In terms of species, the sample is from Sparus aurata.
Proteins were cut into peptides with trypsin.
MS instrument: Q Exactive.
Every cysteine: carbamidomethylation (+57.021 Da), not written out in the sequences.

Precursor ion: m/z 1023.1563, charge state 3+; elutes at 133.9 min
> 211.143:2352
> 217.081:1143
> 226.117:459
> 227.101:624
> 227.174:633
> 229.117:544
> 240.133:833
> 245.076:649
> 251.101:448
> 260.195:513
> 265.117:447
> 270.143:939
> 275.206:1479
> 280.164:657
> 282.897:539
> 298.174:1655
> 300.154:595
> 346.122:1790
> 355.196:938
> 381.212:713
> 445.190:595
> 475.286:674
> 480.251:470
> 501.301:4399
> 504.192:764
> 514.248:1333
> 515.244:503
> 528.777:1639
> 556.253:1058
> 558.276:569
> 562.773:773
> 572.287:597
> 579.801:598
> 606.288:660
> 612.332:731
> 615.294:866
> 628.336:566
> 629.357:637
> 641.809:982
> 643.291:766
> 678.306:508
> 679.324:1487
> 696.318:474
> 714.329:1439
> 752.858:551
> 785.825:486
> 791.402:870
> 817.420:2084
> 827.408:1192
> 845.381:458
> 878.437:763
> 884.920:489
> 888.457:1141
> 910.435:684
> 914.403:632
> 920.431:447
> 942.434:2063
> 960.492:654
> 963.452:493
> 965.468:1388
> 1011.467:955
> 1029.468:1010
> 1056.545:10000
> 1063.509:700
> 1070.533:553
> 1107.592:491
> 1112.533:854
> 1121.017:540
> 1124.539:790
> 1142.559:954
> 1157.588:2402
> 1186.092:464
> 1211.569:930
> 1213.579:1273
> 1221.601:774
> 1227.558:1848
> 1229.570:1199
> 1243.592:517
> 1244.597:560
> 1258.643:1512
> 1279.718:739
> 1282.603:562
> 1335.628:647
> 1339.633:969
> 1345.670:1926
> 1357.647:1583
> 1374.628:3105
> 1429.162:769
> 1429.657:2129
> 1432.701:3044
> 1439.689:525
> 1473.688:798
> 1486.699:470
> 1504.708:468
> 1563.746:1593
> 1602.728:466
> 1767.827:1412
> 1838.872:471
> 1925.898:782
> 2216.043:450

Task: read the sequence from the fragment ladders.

Taking the precursor at m/z 1023.1563 with its charge of 3+, we get a neutral mass of 3066.447 Da.

y ladder from the C-terminus, baseline water + proton = 19.018:
y2 275.206: +256.188 = tentatively K + K
y4 501.301: +226.095 = a gap that could be E + P
y5 629.357: +128.056 = Q
y7 817.420: +188.063 = a gap that could be G + M, or S + T
y8 888.457: +71.037 = A
y10 1056.545: +168.088 = a gap that could be A + P
y11 1157.588: +101.043 = T
y12 1258.643: +101.055 = T
y13 1345.670: +87.027 = S
y14 1432.701: +87.031 = S
y15 1563.746: +131.045 = M
y17 1767.827: +204.081 = a gap that could be F + G
y18 1838.872: +71.045 = A
y19 1925.898: +87.026 = S
Final y -> MH+: 1141.56 = a stretch that the mass alone does not identify

The b series goes from the N-terminus, and its starting value is a proton (1.007):
b2 211.143: +210.136 = a gap that could be L/I + P
b3 298.174: +87.031 = S
b5 514.248: +216.074 = a gap that could be D + T, or E + S
b6 643.291: +129.043 = E
b7 714.329: +71.038 = A
b8 827.408: +113.079 = L/I
b9 942.434: +115.026 = D
b10 1029.468: +87.034 = S
b11 1142.559: +113.091 = L/I
b? 1357.647: +215.088 = a gap that could be N + T, or Q + S
b? 1504.708: +147.061 = F

The complement of y 1767.827 lies 57.01 from b 1357.647: G

What the steps support is [210.136]S[216.074]EALDSLSAGFMSSTT[168.088]A[188.063]Q[226.095][256.188]; they leave the rest open. I and L are not distinguished.

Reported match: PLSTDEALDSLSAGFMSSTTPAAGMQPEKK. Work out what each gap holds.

210.136: PL, 210.137 by calculation
216.074: TD, 216.075 by calculation
168.088: PA, 168.090 by calculation
188.063: GM, 188.062 by calculation
226.095: PE, 226.095 by calculation
256.188: KK, 256.190 by calculation
The whole peptide comes to 3066.453 Da, against 3066.447 measured.

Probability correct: 99%
Ion assignments: y10 at 1056.545, y4 at 501.301, y14 at 1432.701, y11 at 1157.588, b2 at 211.143, y28++ isotope at 1429.657, y7 at 817.420, b9 at 942.434, y13 at 1345.670, internal TDE at 346.122, b3 at 298.174, y10++ at 528.777, y15 at 1563.746, b14 at 1357.647, y12 at 1258.643, y2 at 275.206, b7 at 714.329, y17 at 1767.827, b5 at 514.248, b12 at 1229.570, b8 at 827.408, internal TD at 217.081, y8 at 888.457, internal PAAGMQ at 556.253, b10 at 1029.468, b14-H2O at 1339.633, b10-H2O at 1011.467, b11 at 1142.559, internal TPA at 270.143, internal PEK at 355.196, b12-H2O at 1211.569, a6 at 615.294, internal PAA at 240.133, b11-H2O at 1124.539, y19 at 1925.898, y28++ at 1429.162, b6 at 643.291, y5-NH3 at 612.332, b4-H2O at 381.212, y21++ at 1063.509, b3-H2O at 280.164, internal DE at 245.076, y5 at 629.357, internal PE at 227.101, internal ALD at 300.154, b13-H2O at 1282.603, internal LD at 229.117, y22++ at 1121.017, y19++ at 963.452, b7-H2O at 696.318, y18 at 1838.872, y9++ at 480.251, b15-H2O at 1486.699, b15 at 1504.708, internal QP at 226.117